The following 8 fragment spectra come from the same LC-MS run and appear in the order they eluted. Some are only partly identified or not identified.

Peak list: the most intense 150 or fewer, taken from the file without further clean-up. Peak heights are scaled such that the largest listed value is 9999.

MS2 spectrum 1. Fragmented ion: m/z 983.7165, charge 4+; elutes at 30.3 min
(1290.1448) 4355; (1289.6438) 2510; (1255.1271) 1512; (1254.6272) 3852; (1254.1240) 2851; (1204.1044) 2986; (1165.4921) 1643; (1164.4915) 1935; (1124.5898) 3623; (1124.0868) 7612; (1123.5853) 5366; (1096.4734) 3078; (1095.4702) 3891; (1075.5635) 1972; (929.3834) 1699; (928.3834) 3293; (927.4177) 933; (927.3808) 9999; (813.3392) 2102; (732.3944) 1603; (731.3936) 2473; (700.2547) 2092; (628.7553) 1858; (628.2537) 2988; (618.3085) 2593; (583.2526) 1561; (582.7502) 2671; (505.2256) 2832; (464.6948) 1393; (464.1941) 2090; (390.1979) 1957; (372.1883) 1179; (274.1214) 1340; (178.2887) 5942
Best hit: LC[Carbamidomethyl]EHC[Carbamidomethyl]LNPAC[Carbamidomethyl]VATC[Carbamidomethyl]PSGAIYKREEDGIVLIDQDK (fairly confident, 90%)
PTMs: carbamidomethylation on C2, carbamidomethylation on C5, carbamidomethylation on C10 and carbamidomethylation on C14 | Calculated monoisotopic mass: 3930.8373 Da | Bonds covered: 13 of 33 | Protein match: Respiratory nitrate reductase 1 beta chain (narH, P11349) | Precursor neutral mass: 3930.837 Da
Peak annotations:
| m/z | ion |
|---|---|
| 274.1214 | b2 |
| 372.1883 | y3-H2O |
| 390.1979 | y3 |
| 464.1941 | b7^2 |
| 464.6948 | b7^2 iso1 |
| 505.2256 | y4 |
| 618.3085 | y5 |
| 628.2537 | b10^2 |
| 628.7553 | b10^2 iso1 |
| 700.2547 | b5 |
| 731.3936 | y6 |
| 732.3944 | y6 iso1 |
| 813.3392 | b6 |
| 927.3808 | b7 |
| 928.3834 | b7 iso1 |
| 929.3834 | b7 iso2 |
| 1095.4702 | b9 |
| 1096.4734 | b9 iso1 |
| 1123.5853 | y20^2 |
| 1124.0868 | y20^2 iso1 |
| 1124.5898 | y20^2 iso2 |
| 1254.1240 | y22^2 |
| 1254.6272 | y22^2 iso1 |
| 1255.1271 | y22^2 iso2 |
| 1289.6438 | y23^2 |
| 1290.1448 | y23^2 iso1 |

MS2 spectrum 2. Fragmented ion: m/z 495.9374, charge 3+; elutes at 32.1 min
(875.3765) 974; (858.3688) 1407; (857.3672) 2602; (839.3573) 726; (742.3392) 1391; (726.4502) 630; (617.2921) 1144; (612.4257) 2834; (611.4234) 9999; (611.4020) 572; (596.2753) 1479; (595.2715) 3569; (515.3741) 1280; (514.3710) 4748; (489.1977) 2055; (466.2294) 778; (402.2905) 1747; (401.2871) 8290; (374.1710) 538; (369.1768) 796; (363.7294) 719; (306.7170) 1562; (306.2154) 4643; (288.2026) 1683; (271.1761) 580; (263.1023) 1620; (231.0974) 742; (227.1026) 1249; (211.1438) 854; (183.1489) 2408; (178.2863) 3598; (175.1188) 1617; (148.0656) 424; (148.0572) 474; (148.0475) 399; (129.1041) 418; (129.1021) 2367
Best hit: unknown
Precursor neutral mass: 1484.790 Da

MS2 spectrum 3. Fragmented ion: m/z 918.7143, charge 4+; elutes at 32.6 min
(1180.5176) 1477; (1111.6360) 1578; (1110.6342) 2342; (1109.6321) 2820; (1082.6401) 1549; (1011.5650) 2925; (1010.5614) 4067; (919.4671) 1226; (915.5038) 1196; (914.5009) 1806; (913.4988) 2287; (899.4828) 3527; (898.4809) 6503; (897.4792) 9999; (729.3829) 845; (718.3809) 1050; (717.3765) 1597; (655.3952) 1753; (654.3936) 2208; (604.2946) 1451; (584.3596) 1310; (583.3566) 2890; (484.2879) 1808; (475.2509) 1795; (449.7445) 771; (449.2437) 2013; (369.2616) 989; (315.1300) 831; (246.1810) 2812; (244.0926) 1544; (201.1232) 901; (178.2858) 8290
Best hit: no reliable match
Precursor neutral mass: 3670.828 Da

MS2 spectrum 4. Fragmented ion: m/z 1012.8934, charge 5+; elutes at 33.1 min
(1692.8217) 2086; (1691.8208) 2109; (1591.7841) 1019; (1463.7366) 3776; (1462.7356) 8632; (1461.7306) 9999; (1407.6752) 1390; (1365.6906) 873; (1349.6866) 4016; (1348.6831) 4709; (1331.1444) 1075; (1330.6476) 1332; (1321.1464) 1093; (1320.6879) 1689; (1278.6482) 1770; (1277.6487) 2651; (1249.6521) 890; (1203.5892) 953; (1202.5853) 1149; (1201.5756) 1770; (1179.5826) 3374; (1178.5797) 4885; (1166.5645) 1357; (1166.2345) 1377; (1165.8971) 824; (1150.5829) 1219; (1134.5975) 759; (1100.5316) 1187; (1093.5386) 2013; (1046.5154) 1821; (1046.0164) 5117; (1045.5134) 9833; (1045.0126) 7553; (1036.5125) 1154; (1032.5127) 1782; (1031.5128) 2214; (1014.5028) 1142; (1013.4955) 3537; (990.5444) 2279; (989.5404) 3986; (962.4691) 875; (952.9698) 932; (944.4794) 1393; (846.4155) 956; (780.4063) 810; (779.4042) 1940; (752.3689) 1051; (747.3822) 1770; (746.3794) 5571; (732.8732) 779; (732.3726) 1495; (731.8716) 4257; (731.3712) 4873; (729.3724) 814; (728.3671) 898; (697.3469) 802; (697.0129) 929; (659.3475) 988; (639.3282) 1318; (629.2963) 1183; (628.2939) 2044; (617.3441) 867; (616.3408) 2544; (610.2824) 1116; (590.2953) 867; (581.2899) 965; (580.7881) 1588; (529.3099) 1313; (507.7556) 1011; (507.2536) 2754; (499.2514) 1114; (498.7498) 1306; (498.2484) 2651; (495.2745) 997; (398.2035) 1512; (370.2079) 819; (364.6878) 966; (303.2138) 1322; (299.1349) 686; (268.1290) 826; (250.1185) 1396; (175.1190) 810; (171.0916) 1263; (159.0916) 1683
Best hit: no reliable match
Precursor neutral mass: 5059.431 Da

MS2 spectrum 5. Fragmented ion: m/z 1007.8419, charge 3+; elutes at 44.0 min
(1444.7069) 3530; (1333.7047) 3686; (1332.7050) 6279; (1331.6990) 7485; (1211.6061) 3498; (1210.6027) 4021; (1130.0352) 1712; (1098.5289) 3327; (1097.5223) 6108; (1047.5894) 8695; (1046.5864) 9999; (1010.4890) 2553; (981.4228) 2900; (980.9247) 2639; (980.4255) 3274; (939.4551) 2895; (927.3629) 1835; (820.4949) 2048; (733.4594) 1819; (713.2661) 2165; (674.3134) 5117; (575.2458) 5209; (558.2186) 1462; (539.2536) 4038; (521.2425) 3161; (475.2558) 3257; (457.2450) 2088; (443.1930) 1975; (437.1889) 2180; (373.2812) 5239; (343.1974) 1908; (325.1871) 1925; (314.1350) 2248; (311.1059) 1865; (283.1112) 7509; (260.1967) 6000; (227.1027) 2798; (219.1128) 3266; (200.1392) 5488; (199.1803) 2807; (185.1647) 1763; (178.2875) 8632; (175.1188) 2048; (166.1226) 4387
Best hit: none found
Precursor neutral mass: 3020.504 Da

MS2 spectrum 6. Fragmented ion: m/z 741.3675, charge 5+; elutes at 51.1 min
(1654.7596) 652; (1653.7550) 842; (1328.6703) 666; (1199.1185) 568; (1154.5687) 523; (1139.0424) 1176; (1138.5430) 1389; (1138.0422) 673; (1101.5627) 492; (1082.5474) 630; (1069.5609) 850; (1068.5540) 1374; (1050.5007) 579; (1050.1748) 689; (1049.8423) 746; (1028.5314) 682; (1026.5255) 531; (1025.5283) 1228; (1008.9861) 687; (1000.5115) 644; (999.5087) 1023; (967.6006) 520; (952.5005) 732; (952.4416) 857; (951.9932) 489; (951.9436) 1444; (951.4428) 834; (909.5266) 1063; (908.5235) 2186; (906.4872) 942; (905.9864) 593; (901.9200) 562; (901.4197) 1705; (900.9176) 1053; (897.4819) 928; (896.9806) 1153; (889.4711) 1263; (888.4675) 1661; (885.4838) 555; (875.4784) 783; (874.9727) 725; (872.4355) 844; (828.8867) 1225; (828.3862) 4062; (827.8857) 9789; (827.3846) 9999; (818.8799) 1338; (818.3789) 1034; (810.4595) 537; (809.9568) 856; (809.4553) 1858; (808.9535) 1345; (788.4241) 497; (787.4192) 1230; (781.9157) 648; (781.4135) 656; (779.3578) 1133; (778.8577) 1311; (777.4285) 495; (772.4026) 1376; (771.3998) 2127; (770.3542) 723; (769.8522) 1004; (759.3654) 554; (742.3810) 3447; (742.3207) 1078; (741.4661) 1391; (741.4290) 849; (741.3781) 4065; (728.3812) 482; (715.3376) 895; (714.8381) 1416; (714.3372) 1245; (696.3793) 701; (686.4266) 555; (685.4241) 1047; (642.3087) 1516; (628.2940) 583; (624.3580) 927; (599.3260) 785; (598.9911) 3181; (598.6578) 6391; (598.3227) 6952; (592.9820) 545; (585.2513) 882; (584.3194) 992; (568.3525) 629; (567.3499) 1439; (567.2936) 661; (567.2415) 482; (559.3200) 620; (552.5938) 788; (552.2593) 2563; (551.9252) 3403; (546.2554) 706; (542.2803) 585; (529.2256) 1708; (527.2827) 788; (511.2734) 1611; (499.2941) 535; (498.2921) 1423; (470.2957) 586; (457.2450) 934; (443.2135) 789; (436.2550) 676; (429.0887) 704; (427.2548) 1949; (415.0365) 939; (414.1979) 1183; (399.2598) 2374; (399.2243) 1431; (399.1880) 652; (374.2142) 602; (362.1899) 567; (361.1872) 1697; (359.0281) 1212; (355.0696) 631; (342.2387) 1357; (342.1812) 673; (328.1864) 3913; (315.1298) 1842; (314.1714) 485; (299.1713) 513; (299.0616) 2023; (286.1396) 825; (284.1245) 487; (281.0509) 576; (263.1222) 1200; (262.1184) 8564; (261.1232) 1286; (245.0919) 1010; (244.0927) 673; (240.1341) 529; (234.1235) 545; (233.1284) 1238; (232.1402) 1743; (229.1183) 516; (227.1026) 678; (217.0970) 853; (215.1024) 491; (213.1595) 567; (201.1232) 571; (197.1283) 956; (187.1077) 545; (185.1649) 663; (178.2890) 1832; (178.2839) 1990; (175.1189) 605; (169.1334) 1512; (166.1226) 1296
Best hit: FNVPVSDADIEKLPYITFPEGSEEHTYLHAQR (confident, 99%)
PTMs: none | Calculated monoisotopic mass: 3701.8002 Da | Bonds covered: 18 of 31 | Protein match: Pyruvate dehydrogenase E1 component (aceE, P0AFG9) | Precursor neutral mass: 3701.801 Da
Peak annotations:
| m/z | ion |
|---|---|
| 175.1189 | y1 |
| 234.1235 | a2 |
| 245.0919 | b2-NH3 |
| 262.1184 | b2 |
| 263.1222 | b2 iso1 |
| 284.1245 | internal PEG |
| 361.1872 | b3 |
| 362.1899 | b3 iso1 |
| 374.2142 | y3 |
| 399.1880 | internal PVSD |
| 511.2734 | y4 |
| 551.9252 | y14^3 |
| 552.2593 | y14^3 iso1 |
| 552.5938 | y14^3 iso2 |
| 585.2513 | internal PVSDAD |
| 624.3580 | y5 |
| 642.3087 | y10^2 |
| 714.3372 | y12^2 |
| 714.8381 | y12^2 iso1 |
| 715.3376 | y12^2 iso2 |
| 759.3654 | b7 |
| 769.8522 | y13-H2O^2 |
| 770.3542 | y13-H2O^2 iso1 |
| 778.8577 | y13^2 |
| 779.3578 | y13^2 iso1 |
| 787.4192 | y6 |
| 788.4241 | y6 iso1 |
| 818.3789 | y14-H2O^2 |
| 818.8799 | y14-H2O^2 iso1 |
| 827.3846 | y14^2 |
| 827.8857 | y14^2 iso1 |
| 828.3862 | y14^2 iso2 |
| 828.8867 | y14^2 iso3 |
| 888.4675 | y7 |
| 889.4711 | y7 iso1 |
| 900.9176 | y15^2 |
| 901.4197 | y15^2 iso1 |
| 901.9200 | y15^2 iso2 |
| 951.4428 | y16^2 |
| 951.9436 | y16^2 iso1 |
| 951.9932 | b17^2 |
| 952.4416 | y16^2 iso2 |
| 952.5005 | b17^2 iso1 |
| 1025.5283 | y8 |
| 1026.5255 | y8 iso1 |
| 1138.0422 | y19^2 |
| 1138.5430 | y19^2 iso1 |
| 1139.0424 | y19^2 iso2 |
| 1154.5687 | y9 |
| 1653.7550 | y14 |
| 1654.7596 | y14 iso1 |

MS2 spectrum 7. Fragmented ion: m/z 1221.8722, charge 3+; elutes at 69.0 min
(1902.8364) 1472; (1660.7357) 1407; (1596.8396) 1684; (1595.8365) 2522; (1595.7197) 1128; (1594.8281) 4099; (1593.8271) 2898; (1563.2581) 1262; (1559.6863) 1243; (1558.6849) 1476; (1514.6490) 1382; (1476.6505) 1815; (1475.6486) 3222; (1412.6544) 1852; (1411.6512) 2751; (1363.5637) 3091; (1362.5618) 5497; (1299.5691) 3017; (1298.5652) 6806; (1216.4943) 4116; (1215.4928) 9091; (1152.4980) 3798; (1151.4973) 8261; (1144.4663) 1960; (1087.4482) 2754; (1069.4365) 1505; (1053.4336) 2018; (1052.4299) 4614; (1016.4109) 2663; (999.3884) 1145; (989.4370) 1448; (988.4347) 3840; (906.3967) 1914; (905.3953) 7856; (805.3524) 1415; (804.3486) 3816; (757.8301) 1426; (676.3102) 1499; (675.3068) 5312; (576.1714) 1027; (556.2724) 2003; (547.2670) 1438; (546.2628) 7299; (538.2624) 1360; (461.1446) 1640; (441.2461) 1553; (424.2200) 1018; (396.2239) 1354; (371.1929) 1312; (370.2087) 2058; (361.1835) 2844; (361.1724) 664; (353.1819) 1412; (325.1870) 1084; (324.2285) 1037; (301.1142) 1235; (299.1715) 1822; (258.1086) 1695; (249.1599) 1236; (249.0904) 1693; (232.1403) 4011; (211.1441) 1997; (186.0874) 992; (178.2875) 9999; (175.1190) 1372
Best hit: AALNADC[Carbamidomethyl]DGQAGLQELAGNATM[Oxidation]LFYM[Oxidation]TEEGQEGR (confident, 99%)
PTMs: carbamidomethylation on C7, oxidation on M22 and oxidation on M26 | Calculated monoisotopic mass: 3662.5923 Da | Bonds covered: 18 of 33 | Protein match: 1,4-dihydroxy-2-naphthoyl-CoA synthase (menB, P0ABU0) | Precursor neutral mass: 3662.595 Da
Peak annotations:
| m/z | ion |
|---|---|
| 175.1190 | y1 |
| 186.0874 | internal NA |
| 232.1403 | y2 |
| 249.0904 | internal TM[Oxidation] |
| 258.1086 | internal QE |
| 299.1715 | internal ALN |
| 301.1142 | internal NAD |
| 353.1819 | b4-NH3 |
| 361.1835 | y3 |
| 370.2087 | b4 |
| 371.1929 | internal LQE |
| 424.2200 | b5-NH3 |
| 441.2461 | b5 |
| 461.1446 | internal NADC[Carbamidomethyl] |
| 538.2624 | b6-H2O |
| 546.2628 | y5 |
| 547.2670 | y5 iso1 |
| 556.2724 | b6 |
| 675.3068 | y6 |
| 676.3102 | y6 iso1 |
| 804.3486 | y7 |
| 805.3524 | y7 iso1 |
| 905.3953 | y8 |
| 906.3967 | y8 iso1 |
| 988.4347 | y9-CH4SO |
| 989.4370 | y9-CH4SO iso1 |
| 999.3884 | b10-NH3 |
| 1016.4109 | b10 |
| 1052.4299 | y9 |
| 1053.4336 | y9 iso1 |
| 1069.4365 | b11-H2O |
| 1087.4482 | b11 |
| 1144.4663 | b12 |
| 1151.4973 | y10-CH4SO |
| 1152.4980 | y10-CH4SO iso1 |
| 1215.4928 | y10 |
| 1216.4943 | y10 iso1 |
| 1298.5652 | y11-CH4SO |
| 1299.5691 | y11-CH4SO iso1 |
| 1362.5618 | y11 |
| 1363.5637 | y11 iso1 |
| 1411.6512 | y12-CH4SO |
| 1412.6544 | y12-CH4SO iso1 |
| 1475.6486 | y12 |
| 1476.6505 | y12 iso1 |
| 1514.6490 | b15 |
| 1558.6849 | y13-CH4SO |
| 1559.6863 | y13-CH4SO iso1 |

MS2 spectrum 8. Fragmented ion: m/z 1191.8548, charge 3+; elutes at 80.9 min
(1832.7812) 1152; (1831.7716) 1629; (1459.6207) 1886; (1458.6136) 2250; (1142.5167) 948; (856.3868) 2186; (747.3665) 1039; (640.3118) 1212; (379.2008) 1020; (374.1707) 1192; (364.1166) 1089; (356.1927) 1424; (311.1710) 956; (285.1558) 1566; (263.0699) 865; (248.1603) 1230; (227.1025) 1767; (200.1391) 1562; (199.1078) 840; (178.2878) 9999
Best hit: NLGALYDVEAWTDM[Oxidation]FPEFGGDSSAQTDNFMTK (fairly confident, 90%)
PTMs: oxidation on M14 | Calculated monoisotopic mass: 3572.5388 Da | Bonds covered: 10 of 31 | Protein match: Outer membrane porin PhoE (phoE, P02932) | Precursor neutral mass: 3572.543 Da
Peak annotations:
| m/z | ion |
|---|---|
| 199.1078 | internal PE-CO |
| 200.1391 | a2 |
| 227.1025 | internal PE |
| 248.1603 | y2 |
| 263.0699 | internal DM[Oxidation] |
| 285.1558 | b3 |
| 356.1927 | b4 |
| 364.1166 | internal TDM[Oxidation] |
| 374.1707 | internal FPE |
| 379.2008 | y3 |
| 640.3118 | y5 |
| 747.3665 | b7 |
| 856.3868 | y7 |
| 1142.5167 | y10 |
| 1458.6136 | y14 |
| 1459.6207 | y14 iso1 |
| 1831.7716 | y17 |
| 1832.7812 | y17 iso1 |

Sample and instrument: The sample under study is from Escherichia coli. Sample conditions: run type: fraction series; strain: K12; material: affinity pull-down eluate from cell lysate; genotype: SPA-tagged yacL; treatment: anti-FLAG pull-down, bait YacL; extract: sulfo-SDA crosslinked tryptic peptides, peptide size exclusion fraction; fraction: SEC fraction 06. Proteins were subjected to digestion with trypsin. Tandem mass spectra were obtained on Orbitrap Fusion Lumos.